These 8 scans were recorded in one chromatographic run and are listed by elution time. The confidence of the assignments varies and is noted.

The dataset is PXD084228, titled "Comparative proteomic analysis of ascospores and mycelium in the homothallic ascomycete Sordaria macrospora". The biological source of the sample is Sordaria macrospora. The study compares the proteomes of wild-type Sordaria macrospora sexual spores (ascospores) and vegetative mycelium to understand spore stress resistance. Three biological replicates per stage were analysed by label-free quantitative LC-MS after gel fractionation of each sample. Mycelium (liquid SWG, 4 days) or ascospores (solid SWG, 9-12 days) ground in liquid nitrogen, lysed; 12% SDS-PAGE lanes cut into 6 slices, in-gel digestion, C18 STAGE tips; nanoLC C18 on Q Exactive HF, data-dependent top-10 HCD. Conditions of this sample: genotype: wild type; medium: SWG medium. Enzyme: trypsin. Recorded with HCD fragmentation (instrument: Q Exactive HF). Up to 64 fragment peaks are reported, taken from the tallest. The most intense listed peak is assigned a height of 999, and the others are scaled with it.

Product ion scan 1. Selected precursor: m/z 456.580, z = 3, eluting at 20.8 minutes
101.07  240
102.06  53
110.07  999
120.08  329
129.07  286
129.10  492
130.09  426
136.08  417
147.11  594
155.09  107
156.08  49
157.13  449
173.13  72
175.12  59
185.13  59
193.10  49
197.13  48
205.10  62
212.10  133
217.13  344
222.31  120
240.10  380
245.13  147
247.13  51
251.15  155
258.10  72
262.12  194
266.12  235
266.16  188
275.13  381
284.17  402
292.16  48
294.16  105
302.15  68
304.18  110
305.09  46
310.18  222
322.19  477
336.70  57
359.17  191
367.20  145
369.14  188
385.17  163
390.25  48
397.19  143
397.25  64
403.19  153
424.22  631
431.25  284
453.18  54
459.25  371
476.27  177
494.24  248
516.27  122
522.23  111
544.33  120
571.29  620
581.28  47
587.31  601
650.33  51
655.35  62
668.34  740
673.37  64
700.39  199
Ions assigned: 147.11: y1 +K; 310.18: y2 +Y; 367.20: y3 +G; 424.22: y4 +G; 571.29: y5 +F; 668.34: y6 +P; 185.13: b2 +AL; 322.19: b3 +H; 459.25: b4 +H; 587.31: b5 +Q; 294.16: b5++; 700.39: b6 +L; 129.10: y1-H2O; 130.09: y1-NH3; 304.18: b3-H2O; 157.13: a2; 431.25: a4; 205.10: int FG; 217.13: int PF-CO; 245.13: int PF; 247.13: int HH-CO; 251.15: int LH; 262.12: int FGG; 266.12: int HQ; 275.13: int HH; 302.15: int PFG; 359.17: int PFGG; 403.19: int HHQ; 516.27: int LHHQ; 522.23: int PFGGY; 101.07: imm(Q); 110.07: imm(H); 120.08: imm(F); 136.08: imm(Y)
Putative peptide: ALHHQLPFGGYK [99%]
Modified residues: none
Cleavages seen: 10 of 11
Species: Sordaria macrospora

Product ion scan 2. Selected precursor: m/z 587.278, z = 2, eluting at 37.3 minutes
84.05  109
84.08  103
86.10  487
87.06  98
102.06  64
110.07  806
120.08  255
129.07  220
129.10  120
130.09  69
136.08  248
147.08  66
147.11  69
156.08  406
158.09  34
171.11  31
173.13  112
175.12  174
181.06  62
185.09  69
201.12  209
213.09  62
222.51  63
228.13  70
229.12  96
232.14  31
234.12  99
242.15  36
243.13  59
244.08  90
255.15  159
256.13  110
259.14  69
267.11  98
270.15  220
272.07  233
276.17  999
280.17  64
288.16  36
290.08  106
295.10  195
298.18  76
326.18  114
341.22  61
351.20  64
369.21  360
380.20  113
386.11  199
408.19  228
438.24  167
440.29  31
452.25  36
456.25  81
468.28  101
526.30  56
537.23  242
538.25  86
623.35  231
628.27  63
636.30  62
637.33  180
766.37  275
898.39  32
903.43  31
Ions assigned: 175.12: y1 +R; 276.17: y2 +T; 637.33: y5 +VFD; 766.37: y6 +E; 903.43: y7 +H; 408.19: b3 +[Formyl]-ELH; 537.23: b4 +E; 636.30: b5 +V; 898.39: b7 +FD; 158.09: y1-NH3; 259.14: y2-NH3; 243.13: a2; 380.20: a3; 201.12: int EV-CO; 229.12: int EV; 267.11: int HE; 84.05: imm(E-H2O); 86.10: imm(L/I); 102.06: imm(E); 110.07: imm(H); 120.08: imm(F)
Putative peptide: [Formyl]-ELHEVFDTR [75%]

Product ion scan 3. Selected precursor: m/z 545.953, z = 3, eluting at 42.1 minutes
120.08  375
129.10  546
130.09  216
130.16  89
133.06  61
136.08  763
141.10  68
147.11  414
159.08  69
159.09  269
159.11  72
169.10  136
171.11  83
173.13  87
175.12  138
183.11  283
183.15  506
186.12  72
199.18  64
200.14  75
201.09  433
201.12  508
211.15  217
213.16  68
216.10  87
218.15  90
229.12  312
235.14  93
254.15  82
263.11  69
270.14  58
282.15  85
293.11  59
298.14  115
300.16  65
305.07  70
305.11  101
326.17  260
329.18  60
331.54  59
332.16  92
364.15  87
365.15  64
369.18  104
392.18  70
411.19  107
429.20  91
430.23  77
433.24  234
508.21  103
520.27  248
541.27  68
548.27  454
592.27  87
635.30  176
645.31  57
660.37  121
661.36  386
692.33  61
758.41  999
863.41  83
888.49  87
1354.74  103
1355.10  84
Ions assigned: 147.11: y1 +K; 218.15: y2 +A; 433.24: y4 +SQ; 548.27: y5 +D; 758.41: y7 +PL; 229.12: b2 +EV; 300.16: b3 +A; 429.20: b4 +E; 592.27: b5 +Y; 129.10: y1-H2O; 130.09: y1-NH3; 200.14: y2-H2O; 329.18: y3-NH3; 282.15: b3-H2O; 411.19: b4-H2O; 201.12: a2; 171.11: int VA; 183.15: int PL-CO; 201.09: int AE; 211.15: int PL; 216.10: int SQ; 293.11: int EY; 326.17: int PLD; 364.15: int AEY; 392.18: int EYV; 541.27: int PLDSQ; 136.08: imm(Y)
Putative peptide: EVAEYVSVPLDSQAK picked at isotope +1 [99%]
Modified residues: none
Cleavages seen: 9 of 14
Species: Sordaria macrospora

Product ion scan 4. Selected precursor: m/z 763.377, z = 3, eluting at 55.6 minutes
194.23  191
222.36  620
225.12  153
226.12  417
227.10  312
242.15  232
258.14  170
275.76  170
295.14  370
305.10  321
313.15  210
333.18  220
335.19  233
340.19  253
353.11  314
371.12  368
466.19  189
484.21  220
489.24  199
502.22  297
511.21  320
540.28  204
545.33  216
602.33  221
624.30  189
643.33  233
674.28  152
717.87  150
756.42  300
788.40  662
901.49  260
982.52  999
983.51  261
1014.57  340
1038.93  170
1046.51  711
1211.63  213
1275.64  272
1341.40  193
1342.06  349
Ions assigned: 333.18: y3 +ADK; 1046.51: y9; 1275.64: y12 +GAT; 502.22: b5; 756.42: y7-CH4SO; 982.52: y9-CH4SO; 1211.63: y12-CH4SO; 371.12: b4-H2O; 484.21: b5-H2O
Putative peptide: EDGSIVPGASVGATPELVQM[Oxidation]ADK picked at isotope +1 [60%]

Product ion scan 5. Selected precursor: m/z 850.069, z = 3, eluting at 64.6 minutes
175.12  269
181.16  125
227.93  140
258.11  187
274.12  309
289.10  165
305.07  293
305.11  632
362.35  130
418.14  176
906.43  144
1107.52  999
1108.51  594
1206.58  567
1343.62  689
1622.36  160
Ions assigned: 175.12: y1 +R; 1107.52: y10; 1206.58: y11 +V; 1343.62: y12 +H; 274.12: b2 +IC[Carbamidomethyl]; 258.11: int QE; 289.10: int C[Carbamidomethyl]Q
Putative peptide: IC[Carbamidomethyl]QEVVDEMVHVTTDEAC[Carbamidomethyl]AAIR picked at isotope +2 [60%]

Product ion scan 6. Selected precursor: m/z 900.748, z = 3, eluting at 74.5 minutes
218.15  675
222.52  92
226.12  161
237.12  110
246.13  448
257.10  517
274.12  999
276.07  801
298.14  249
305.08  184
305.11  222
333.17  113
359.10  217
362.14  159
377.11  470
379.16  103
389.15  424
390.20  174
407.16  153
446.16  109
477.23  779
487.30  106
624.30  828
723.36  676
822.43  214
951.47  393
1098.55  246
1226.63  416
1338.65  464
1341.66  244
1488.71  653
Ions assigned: 218.15: y2 +AK; 333.17: y3 +D; 390.20: y4 +G; 477.23: y5 +S; 624.30: y6 +F; 723.36: y7 +V; 822.43: y8 +V; 951.47: y9 +E; 1098.55: y10 +F; 1226.63: y11 +K; 1341.66: y12 +D; 1488.71: y13 +F; 274.12: b2 +LC[Carbamidomethyl]; 389.15: b3 +D; 246.13: a2; 276.07: int C[Carbamidomethyl]D; 359.10: int C[Carbamidomethyl]DT-H2O; 377.11: int C[Carbamidomethyl]DT; 407.16: int YEN
Putative peptide: LC[Carbamidomethyl]DTYENDSIFDKFEVVFSGDAK picked at isotope +1 [95%]; alternatively LC[Carbamidomethyl]DTYEN[Deamidated]DSIFDKFEVVFSGDAK [5%]
A deamidated peptide is hard to tell from a heavier isotope of the unmodified one.
Modified residues: carbamidomethylation on C2
Cleavages seen: 14 of 22
Species: Sordaria macrospora

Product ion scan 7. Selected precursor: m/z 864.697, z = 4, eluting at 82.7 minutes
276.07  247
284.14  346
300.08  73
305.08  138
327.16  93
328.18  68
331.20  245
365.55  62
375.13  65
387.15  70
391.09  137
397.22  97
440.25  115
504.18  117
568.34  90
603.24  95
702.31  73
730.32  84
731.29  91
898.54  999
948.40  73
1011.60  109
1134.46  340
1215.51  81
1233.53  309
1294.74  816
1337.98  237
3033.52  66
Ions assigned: 331.20: y3 +PSK; 898.54: y8; 1011.60: y9 +I; 1294.74: y11 +PW; 948.40: b9; 1134.46: b11 +AD; 1233.53: b12 +V; 730.32: b7-H2O; 731.29: b7-NH3; 1215.51: b12-H2O; 276.07: int DC[Carbamidomethyl]; 284.14: int PW; 327.16: int PTQ; 328.18: int DVI; 375.13: int C[Carbamidomethyl]DV; 387.15: int AEAD; 391.09: int DC[Carbamidomethyl]D; 397.22: int PWI; 568.34: int PTQIK
Putative peptide: FGNDQSVAEADVILVLDC[Carbamidomethyl]DVPWIPTQIKPSK picked at isotope +1 [60%]

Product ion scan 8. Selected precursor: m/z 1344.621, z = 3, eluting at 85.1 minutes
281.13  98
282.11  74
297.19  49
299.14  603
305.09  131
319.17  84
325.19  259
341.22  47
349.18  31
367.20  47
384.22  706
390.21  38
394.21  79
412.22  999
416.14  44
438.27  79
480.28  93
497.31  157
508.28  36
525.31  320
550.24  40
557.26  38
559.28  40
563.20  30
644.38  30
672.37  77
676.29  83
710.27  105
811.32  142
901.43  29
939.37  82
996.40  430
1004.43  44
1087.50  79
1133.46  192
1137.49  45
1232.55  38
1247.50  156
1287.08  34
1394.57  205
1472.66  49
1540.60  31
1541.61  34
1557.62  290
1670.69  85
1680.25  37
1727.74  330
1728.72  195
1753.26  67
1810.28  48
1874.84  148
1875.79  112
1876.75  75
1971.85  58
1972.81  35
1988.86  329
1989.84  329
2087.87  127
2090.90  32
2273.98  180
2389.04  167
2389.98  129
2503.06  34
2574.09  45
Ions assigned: 319.17: y3 +GSR; 390.21: y4 +A; 550.24: y5 +C[Carbamidomethyl]; 710.27: y6 +C[Carbamidomethyl]; 811.32: y7 +T; 939.37: y8 +Q; 996.40: y9 +G; 1133.46: y10 +H; 1247.50: y11 +N; 1394.57: y12 +F; 1557.62: y13 +Y; 1670.69: y14 +I; 1727.74: y15 +G; 1874.84: y16 +F; 1988.86: y17 +N; 2273.98: y19 +WV; 1137.49: y19++; 2389.04: y20 +D; 1287.08: y22++ +AI; 1753.26: y30++; 299.14: b3 +SPN; 412.22: b4 +I; 525.31: b5 +I; 672.37: b6 +F; 901.43: b8 +ND; 1087.50: b10 +AD; 1540.60: y13-NH3; 1971.85: y17-NH3; 281.13: b3-H2O; 282.11: b3-NH3; 394.21: b4-H2O; 508.28: b5-NH3; 384.22: a4; 497.31: a5; 325.19: int PNI; 341.22: int NII; 416.14: int NDAD; 438.27: int PNII; 1541.61: y13-NH3 isotope
Putative peptide: SPNIIFNDADIEQAIDWVNFGIYFNHGQTC[Carbamidomethyl]C[Carbamidomethyl]AGSR picked at isotope +2 [55%]; alternatively SPNIIFNDADIEQ[Deamidated]AIDWVNFGIYFNHGQTC[Carbamidomethyl]C[Carbamidomethyl]AGSR picked at isotope +1 [40%]
A deamidated peptide is hard to tell from a heavier isotope of the unmodified one.
Species: Sordaria macrospora